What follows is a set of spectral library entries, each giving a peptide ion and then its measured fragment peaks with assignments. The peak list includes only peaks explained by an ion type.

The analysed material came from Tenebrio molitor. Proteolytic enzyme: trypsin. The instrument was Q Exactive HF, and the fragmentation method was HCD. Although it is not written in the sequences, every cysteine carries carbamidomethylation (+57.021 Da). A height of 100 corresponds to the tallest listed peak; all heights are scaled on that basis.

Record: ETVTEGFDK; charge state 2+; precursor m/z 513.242
120.0809 90 <immonium F>
129.1023 100 <y1-H2O>
130.0864 28 <y1-NH3>
147.1127 44 <y1>
173.1283 16 <int. TV-CO>
183.1125 7 <int. TV-H2O>
201.1230 18 <int. TV>
203.1023 20 <a2>
213.0866 31 <b2-H2O>
231.0959 19 <b2>
244.1293 7 <y2-H2O>
262.1394 24 <y2>
288.1201 7 <int. TEG>
312.1530 8 <b3-H2O>
330.1685 19 <b3>
409.2057 8 <y3>
413.2016 13 <b4-H2O>
466.2298 55 <y4>
577.2563 11 <y5-H2O>
595.2713 33 <y5>
696.3195 80 <y6>
795.3873 23 <y7>
Match confidence: near certain, 99%

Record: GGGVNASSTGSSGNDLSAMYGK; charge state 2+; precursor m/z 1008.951
129.1026 100 <y1-H2O>
130.0865 15 <y1-NH3>
136.0761 36 <immonium Y>
147.1127 31 <y1>
159.0765 10 <int. AS>
172.0719 18 <b3>
186.1238 15 <y2-H2O>
204.1342 54 <y2>
243.1458 53 <a4>
271.1405 26 <b4>
342.1804 13 <int. GVNA>
367.1990 61 <y3>
368.1538 32 <b5-NH3>
439.1964 38 <b6-NH3>
456.2198 30 <b6>
498.2365 50 <y4>
526.2251 17 <b7-NH3>
569.2780 26 <y5>
656.3028 46 <y6>
769.3936 32 <y7>
884.4257 15 <y8>
1055.4792 23 <y10>
1142.5084 31 <y11>
1229.5476 25 <y12>
1286.5792 62 <y13>
1387.6024 36 <y14>
1474.6490 41 <y15>
1561.6951 53 <y16>
1632.7163 20 <y17>
1746.7742 15 <y18>
Match confidence: near certain, 99%

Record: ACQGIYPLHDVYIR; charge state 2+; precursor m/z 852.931
110.0716 13 <immonium H>
136.0758 35 <immonium Y>
175.1190 23 <y1>
204.0831 7 <a2>
232.0752 21 <b2>
299.1710 11 <int. QGI>
346.1167 7 <int. CQG>
417.1543 26 <b4>
506.7852 10 <y8^2>
550.3384 22 <y4>
569.2562 7 <b10-H2O^2>
588.3135 11 <y9^2>
665.3624 15 <y5>
802.4235 17 <y6>
1012.5588 100 <y8>
1175.6227 64 <y9>
1288.6985 8 <y10>
1345.7296 23 <y11>
1473.7843 8 <y12>
Match confidence: near certain, 99%

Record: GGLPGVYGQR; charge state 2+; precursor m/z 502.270
115.0505 3 <b2>
127.0865 7 <int. PG-CO>
136.0759 8 <immonium Y>
155.0816 48 <int. PG>
158.0926 4 <y1-NH3>
175.1189 17 <y1>
200.1395 4 <a3>
228.1342 10 <b3>
254.1496 22 <int. PGV>
303.1791 2 <y2>
343.1696 2 <y3-NH3>
360.1990 23 <y3>
388.7061 97 <y7^2>
417.2135 3 <int. PGVY>
506.2357 5 <y4-NH3>
523.2627 68 <y4>
622.3314 27 <y5>
662.3196 2 <y6-NH3>
679.3528 100 <y6>
759.3782 5 <y7-NH3>
776.4053 99 <y7>
Match confidence: near certain, 99%

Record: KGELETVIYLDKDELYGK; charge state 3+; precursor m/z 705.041
129.1025 65 <y1-H2O>
130.0870 14 <y1-NH3>
136.0759 100 <immonium Y>
147.1128 18 <y1>
186.1237 16 <b2>
187.1077 8 <y2-NH3>
204.1347 33 <y2>
367.1977 20 <y3>
557.2933 12 <b5>
609.3223 11 <y5>
622.3129 12 <y10^2>
640.3257 10 <b6-H2O>
658.3398 16 <b6>
724.3531 20 <y6>
739.4019 11 <b7-H2O>
757.4083 49 <b7>
852.4564 16 <y7>
870.4919 40 <b8>
967.4743 32 <y8>
1033.5574 13 <b9>
1080.5602 21 <y9>
1243.6215 23 <y10>
1356.7054 9 <y11>
Match confidence: near certain, 99%